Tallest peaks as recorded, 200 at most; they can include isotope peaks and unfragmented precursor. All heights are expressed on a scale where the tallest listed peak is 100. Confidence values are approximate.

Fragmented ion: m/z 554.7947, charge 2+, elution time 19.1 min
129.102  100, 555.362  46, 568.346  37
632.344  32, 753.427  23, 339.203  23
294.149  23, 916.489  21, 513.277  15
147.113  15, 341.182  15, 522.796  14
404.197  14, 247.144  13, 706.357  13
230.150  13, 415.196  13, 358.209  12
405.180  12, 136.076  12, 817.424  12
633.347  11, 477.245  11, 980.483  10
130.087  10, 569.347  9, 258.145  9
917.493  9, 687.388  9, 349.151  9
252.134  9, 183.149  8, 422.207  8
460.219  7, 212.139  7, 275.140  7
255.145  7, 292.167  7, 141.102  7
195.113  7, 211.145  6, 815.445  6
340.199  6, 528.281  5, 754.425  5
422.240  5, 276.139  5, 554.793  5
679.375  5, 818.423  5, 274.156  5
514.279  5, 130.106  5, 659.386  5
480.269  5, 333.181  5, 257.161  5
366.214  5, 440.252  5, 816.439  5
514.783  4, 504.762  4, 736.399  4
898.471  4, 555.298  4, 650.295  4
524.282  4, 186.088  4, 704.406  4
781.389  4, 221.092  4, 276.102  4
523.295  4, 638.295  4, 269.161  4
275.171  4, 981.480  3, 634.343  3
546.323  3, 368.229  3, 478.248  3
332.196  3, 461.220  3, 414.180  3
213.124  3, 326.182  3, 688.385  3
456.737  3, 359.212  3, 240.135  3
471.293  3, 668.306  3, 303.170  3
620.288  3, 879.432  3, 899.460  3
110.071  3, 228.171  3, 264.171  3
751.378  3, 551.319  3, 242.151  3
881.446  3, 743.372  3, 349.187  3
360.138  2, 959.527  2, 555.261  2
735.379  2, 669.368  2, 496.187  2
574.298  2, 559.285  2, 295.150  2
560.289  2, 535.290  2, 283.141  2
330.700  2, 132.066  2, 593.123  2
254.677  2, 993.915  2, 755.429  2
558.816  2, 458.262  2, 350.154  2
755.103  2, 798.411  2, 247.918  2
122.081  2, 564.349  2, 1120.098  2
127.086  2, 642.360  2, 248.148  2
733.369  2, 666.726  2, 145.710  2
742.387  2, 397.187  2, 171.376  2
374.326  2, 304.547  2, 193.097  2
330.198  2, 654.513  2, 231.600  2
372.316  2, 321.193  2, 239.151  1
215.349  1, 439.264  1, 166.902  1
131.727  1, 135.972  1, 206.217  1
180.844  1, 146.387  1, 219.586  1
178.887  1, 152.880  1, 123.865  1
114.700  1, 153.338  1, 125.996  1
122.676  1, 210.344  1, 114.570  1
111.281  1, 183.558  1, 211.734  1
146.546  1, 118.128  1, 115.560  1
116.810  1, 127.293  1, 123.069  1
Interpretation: KYGQPIQM[Oxidation]K
Assignment confidence: high
Close rivals: none
Modified residues: oxidation on M8; Bond coverage: 8 of 8; Source protein: Heat shock 70 kDa protein 4L (HSPA4L, O95757); Location: 683-691; Neutral mass: 1107.575 Da; Residues the ladder does not order: none
What each peak is:
147.113	y1
294.149	y2
422.207	y3
535.290	y4
632.344	y5
817.424	y7
980.483	y8
292.167	b2
349.187	b3
477.245	b4
574.298	b5
687.388	b6
815.445	b7
129.102	y1-H2O
130.087	y1-NH3
230.150	y2-CH4SO
276.139	y2-H2O
358.209	y3-CH4SO
404.197	y3-H2O
405.180	y3-NH3
471.293	y4-CH4SO
568.346	y5-CH4SO
743.372	y6-NH3
753.427	y7-CH4SO
916.489	y8-CH4SO
274.156	b2-H2O
275.140	b2-NH3
460.219	b4-NH3
669.368	b6-H2O
798.411	b7-NH3
264.171	a2
321.193	a3
659.386	a6
522.796	precursor-CH4SO²⁺
554.793	precursor²⁺
283.141	internal GQP
339.203	internal QPI
349.151	internal YGQ
136.076	Imm-Y
130.106	y1-H2O 13C
295.150	y2 13C
350.154	internal YGQ 13C
359.212	y3-CH4SO 13C
461.220	b4-NH3 13C
478.248	b4 13C
523.295	precursor-CH4SO²⁺ 13C
555.298	precursor²⁺ 13C
569.347	y5-CH4SO 13C
633.347	y5 13C
688.385	b6 13C
754.425	y7-CH4SO 13C
755.429	y7-CH4SO 13C2
818.423	y7 13C
917.493	y8-CH4SO 13C
981.480	y8 13C

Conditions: Organism: Homo sapiens. The peptides come from proteins digested with trypsin. For these spectra the fragmentation method was HCD.